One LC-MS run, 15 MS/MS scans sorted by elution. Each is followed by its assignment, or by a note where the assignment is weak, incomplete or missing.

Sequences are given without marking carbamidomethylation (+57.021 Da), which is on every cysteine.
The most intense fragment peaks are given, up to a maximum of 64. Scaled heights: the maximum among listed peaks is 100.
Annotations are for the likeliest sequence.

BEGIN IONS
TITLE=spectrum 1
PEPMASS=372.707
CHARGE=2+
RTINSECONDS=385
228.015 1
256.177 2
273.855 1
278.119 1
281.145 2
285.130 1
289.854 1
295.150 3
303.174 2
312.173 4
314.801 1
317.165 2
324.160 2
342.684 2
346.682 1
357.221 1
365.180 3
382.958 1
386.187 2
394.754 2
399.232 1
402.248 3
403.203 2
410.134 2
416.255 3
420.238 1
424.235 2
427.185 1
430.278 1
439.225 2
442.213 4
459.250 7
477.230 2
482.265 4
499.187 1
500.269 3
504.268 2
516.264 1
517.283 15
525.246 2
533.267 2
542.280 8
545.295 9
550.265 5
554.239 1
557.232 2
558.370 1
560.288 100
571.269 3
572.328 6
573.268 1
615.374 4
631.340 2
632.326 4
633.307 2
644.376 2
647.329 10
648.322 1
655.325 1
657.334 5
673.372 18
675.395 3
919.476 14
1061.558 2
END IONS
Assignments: none
Best hit: no reliable match

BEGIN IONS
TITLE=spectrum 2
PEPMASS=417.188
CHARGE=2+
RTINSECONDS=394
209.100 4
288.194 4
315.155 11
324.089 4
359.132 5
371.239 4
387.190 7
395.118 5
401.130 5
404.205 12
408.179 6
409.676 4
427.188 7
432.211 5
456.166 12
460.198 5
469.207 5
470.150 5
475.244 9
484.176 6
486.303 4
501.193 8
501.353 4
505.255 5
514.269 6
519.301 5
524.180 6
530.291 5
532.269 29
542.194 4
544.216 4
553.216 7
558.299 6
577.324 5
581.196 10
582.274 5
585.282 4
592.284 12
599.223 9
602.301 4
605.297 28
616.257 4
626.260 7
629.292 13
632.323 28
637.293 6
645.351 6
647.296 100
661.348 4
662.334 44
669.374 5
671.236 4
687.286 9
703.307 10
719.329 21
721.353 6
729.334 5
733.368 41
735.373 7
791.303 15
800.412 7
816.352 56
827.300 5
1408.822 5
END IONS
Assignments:
m/z 475.244: y5
m/z 532.269: y6 +G
m/z 647.296: y7 +D
m/z 359.132: b3 +WDG
m/z 387.190: y4-NH3
m/z 629.292: y7-H2O
Best hit: WDGAADAK
Conf.: 80%

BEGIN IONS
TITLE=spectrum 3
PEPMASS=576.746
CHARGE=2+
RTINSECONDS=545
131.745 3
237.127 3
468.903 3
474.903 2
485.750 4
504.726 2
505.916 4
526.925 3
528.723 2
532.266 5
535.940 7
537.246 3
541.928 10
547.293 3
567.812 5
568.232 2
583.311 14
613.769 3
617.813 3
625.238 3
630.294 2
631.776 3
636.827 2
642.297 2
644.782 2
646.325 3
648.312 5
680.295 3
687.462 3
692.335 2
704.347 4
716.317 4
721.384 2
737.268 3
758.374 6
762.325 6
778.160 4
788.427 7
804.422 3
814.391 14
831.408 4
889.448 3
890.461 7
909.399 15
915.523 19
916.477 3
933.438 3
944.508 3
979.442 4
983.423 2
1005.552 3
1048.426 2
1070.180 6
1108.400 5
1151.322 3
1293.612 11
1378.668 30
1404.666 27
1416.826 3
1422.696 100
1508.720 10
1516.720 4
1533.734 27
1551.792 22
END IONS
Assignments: none
Best hit: unknown

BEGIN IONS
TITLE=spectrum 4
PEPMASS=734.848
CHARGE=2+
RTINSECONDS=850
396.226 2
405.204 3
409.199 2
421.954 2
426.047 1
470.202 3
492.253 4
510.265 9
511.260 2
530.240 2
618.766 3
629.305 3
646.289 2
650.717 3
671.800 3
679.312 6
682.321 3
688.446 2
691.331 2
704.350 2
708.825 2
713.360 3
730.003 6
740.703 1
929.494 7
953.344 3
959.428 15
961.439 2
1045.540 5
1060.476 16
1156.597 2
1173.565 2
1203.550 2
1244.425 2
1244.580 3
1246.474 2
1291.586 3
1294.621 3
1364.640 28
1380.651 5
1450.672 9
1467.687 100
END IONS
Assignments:
m/z 959.428: y8
m/z 1060.476: y9 +T
m/z 1173.565: y10 +L
m/z 691.331: y12++ +HA
m/z 510.265: b5
m/z 1364.640: y12-NH3
m/z 682.321: y12-H2O++
m/z 492.253: b5-H2O
Best hit: SHALTPNDTNWGR
Conf.: 90%
Formula: C62H93N21O21 | Theoretical neutral mass: 1467.6855 Da | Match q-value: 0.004 | Protein: Mitochondrial protein-like protein Fmp25 (PDIGIT_LOCUS11889, A0A9W4UMM1) | Protein positions: 508-520 | Order not shown by the fragments: H2-A3, P6-R13

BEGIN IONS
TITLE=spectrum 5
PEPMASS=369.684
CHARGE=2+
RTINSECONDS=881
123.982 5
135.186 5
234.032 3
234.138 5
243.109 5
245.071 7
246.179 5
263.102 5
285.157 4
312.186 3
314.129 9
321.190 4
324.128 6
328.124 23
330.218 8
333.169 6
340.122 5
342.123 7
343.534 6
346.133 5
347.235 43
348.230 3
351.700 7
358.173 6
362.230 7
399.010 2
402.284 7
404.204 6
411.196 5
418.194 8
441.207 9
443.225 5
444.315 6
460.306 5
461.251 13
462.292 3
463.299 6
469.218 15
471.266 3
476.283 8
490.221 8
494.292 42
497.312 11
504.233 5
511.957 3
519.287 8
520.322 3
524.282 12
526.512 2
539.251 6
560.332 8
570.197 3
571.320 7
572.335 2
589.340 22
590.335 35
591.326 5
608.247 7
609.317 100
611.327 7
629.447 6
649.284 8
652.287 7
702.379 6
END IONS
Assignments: none
Best hit: no reliable match

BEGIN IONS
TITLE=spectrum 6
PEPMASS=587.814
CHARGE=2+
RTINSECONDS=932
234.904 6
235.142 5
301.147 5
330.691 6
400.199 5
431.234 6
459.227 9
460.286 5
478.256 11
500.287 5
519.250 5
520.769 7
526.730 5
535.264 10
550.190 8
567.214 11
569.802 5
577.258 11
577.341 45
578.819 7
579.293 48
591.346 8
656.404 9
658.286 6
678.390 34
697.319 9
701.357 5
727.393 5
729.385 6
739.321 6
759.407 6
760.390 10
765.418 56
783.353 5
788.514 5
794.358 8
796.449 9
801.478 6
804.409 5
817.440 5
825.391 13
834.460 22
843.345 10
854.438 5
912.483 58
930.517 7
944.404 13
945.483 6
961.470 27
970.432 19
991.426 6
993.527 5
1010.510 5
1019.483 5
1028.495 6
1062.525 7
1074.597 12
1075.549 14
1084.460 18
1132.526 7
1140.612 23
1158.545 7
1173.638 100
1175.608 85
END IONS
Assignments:
m/z 577.341: y5
m/z 678.390: y6 +T
m/z 765.418: y7 +S
m/z 912.483: y8 +F
m/z 1075.549: y9 +Y
m/z 330.691: y6-H2O++
m/z 1010.510: b9-H2O
m/z 235.142: a2
m/z 579.293: parent-NH3++
m/z 431.234: PPHV internal
Best hit: VYFSTPPHVK
Conf.: 95%
Formula: C57H83N13O14 | Theoretical neutral mass: 1173.6182 Da | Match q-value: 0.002 | Protein: Uncharacterized protein (PDIGIT_LOCUS10835, A0A9W4UKM6) | Protein positions: 235-244 | Order not shown by the fragments: P6-K10

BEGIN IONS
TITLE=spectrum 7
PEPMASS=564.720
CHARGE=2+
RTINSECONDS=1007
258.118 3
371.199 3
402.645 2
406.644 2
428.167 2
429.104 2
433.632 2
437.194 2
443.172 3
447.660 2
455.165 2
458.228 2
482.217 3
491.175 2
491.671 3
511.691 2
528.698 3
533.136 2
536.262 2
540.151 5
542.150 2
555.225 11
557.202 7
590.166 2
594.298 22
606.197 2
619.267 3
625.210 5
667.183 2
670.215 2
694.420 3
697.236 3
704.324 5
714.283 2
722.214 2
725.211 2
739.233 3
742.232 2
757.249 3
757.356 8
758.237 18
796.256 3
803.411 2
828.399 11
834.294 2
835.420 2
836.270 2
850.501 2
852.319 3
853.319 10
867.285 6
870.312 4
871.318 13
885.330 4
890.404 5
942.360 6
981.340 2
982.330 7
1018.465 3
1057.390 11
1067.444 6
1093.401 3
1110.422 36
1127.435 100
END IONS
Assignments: none
Best hit: no reliable match

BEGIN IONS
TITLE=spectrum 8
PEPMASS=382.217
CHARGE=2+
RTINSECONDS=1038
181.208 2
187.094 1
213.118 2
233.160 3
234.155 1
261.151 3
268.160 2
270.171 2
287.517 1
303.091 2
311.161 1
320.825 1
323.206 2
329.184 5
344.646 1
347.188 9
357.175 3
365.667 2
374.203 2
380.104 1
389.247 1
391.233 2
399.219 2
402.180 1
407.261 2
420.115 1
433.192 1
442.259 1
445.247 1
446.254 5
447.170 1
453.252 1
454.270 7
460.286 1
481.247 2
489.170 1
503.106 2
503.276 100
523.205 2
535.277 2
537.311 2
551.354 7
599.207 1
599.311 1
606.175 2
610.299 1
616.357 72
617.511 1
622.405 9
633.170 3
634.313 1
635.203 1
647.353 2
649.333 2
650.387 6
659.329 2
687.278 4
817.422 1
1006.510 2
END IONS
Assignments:
m/z 347.188: y3 +AEK
m/z 446.254: y4 +V
m/z 503.276: y5 +G
m/z 616.357: y6 +L
m/z 329.184: y3-H2O
m/z 599.311: b6-H2O
m/z 357.175: GVAE internal
Best hit: FLGVAEK
Conf.: 35%

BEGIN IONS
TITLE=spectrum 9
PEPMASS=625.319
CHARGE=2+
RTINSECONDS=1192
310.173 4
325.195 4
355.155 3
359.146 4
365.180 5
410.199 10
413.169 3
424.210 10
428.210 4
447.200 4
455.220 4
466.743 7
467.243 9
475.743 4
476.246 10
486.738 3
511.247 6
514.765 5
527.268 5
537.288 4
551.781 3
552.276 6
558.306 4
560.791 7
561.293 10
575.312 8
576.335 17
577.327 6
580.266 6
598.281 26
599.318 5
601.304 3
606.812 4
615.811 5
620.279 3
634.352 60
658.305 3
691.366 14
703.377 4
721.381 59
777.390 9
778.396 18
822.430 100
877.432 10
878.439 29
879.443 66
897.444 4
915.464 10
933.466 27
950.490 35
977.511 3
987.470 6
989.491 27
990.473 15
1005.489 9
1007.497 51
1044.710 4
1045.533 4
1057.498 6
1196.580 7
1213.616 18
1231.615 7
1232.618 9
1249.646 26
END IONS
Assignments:
m/z 310.173: y2 +YK
m/z 424.210: y3 +N
m/z 634.352: y5 +PI
m/z 721.381: y6 +S
m/z 822.430: y7 +T
m/z 950.490: y8 +Q
m/z 475.743: y8++
m/z 560.791: y10++ +GL
m/z 428.210: b4
m/z 703.377: y6-H2O
m/z 933.466: y8-NH3
m/z 466.743: y8-H2O++
m/z 552.276: y10-NH3++
m/z 410.199: b4-H2O
m/z 511.247: b5-H2O
m/z 598.281: b6-H2O
m/z 561.293: y10++ M+1
Best hit: EGLQTSPINYK
Conf.: 95%
Formula: C55H88N14O19 | Theoretical neutral mass: 1248.6350 Da | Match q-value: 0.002 | Protein: Acetyl-CoA synthetase-like protein (PDIGIT_LOCUS9149, A0A9W4UIP9) | Protein positions: 171-181 | Order not shown by the fragments: G2-L3, P7-I8, Y10-K11

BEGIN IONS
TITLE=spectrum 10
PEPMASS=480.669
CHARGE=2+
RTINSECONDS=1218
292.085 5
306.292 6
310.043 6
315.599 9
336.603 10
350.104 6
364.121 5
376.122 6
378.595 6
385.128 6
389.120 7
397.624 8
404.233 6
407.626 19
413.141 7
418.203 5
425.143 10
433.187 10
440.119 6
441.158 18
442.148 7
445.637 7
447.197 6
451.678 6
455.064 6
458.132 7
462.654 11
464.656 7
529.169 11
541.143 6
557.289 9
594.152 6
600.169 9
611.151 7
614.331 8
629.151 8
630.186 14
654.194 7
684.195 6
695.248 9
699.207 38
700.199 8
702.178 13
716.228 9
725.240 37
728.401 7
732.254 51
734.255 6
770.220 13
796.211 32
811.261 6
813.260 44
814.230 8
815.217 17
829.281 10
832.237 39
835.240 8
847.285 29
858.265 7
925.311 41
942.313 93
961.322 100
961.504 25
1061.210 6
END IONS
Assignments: none
Best hit: unassigned

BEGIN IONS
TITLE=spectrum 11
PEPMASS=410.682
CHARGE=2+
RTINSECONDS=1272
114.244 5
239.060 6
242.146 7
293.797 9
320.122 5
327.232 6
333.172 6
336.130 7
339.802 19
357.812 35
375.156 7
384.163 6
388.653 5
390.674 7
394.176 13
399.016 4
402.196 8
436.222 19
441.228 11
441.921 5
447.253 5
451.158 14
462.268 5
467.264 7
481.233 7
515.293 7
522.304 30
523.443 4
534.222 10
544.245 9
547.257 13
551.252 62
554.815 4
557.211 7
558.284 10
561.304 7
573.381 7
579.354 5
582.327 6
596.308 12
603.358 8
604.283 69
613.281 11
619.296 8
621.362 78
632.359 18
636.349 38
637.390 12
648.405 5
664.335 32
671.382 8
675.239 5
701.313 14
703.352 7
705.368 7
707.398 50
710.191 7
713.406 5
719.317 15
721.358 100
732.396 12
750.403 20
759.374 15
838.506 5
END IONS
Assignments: none
Best hit: unassigned

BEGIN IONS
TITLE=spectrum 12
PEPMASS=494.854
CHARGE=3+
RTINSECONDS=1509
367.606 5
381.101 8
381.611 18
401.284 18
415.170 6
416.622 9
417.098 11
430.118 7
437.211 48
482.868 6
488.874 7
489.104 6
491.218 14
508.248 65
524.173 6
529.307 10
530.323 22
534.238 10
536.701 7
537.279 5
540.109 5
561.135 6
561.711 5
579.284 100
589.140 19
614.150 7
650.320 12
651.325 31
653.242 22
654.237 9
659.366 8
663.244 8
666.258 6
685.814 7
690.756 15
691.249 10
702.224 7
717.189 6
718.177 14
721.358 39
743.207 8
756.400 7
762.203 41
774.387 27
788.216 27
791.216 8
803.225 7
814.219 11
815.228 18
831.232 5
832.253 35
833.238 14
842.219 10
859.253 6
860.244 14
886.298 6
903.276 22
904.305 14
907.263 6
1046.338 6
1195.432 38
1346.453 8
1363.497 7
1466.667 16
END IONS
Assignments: none
Best hit: unidentified

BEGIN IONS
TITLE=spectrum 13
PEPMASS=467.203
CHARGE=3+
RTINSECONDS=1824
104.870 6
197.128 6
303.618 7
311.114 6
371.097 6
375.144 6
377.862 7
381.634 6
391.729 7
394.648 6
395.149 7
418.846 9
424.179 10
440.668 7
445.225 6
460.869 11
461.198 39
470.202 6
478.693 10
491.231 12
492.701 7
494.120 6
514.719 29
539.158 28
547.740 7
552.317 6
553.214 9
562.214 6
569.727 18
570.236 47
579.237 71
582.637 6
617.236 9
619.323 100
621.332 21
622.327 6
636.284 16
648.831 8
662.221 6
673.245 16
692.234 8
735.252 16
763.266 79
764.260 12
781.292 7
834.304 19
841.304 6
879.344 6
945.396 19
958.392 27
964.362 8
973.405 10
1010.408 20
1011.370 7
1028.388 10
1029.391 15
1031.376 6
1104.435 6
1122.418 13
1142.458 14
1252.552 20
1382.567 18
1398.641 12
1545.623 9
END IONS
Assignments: none
Best hit: no peptide assigned

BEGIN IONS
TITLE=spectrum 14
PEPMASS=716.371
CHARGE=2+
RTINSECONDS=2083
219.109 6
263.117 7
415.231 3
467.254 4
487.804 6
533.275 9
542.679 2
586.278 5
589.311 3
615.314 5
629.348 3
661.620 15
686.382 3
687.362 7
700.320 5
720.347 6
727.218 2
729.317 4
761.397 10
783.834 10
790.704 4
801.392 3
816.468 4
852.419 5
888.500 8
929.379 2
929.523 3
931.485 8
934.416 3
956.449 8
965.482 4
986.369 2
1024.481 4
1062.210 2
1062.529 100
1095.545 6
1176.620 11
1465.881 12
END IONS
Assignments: none
Best hit: no peptide assigned

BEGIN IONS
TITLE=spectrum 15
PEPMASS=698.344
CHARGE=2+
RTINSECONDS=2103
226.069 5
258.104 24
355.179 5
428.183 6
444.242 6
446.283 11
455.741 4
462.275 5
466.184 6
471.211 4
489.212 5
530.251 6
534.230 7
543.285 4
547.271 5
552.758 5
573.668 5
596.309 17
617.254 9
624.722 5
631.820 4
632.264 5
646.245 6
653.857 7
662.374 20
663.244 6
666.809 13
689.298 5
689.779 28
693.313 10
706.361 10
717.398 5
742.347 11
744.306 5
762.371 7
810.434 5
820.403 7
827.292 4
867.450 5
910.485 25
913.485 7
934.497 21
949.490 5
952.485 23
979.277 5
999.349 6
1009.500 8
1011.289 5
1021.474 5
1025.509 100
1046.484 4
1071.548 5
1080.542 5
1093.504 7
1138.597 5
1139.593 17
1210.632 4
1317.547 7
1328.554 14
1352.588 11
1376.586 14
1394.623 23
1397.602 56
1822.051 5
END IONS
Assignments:
m/z 662.374: y6
m/z 910.485: y8 +TF
m/z 455.741: y8++
m/z 1025.509: y9 +D
m/z 1138.597: y10 +I
m/z 258.104: b3 +DAA
m/z 596.309: y11-H2O++
Best hit: DAAIDTFSEIVSK
Conf.: 75%

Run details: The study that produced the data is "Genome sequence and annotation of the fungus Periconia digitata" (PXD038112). Species sampled: Periconia digitata. Proteomic data were generated to support genome annotation of the fungus Periconia digitata, grown in several liquid media. Mycelium proteins were extracted sequentially with different buffers and analysed by LC-MS/MS. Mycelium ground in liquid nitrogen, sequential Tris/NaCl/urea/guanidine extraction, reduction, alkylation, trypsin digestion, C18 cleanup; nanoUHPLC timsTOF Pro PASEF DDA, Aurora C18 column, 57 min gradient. Conditions of this sample: strain: Y3 (CNCM I-4278); material: mycelium. Digestion protease: trypsin. Acquisition was done on timsTOF Pro.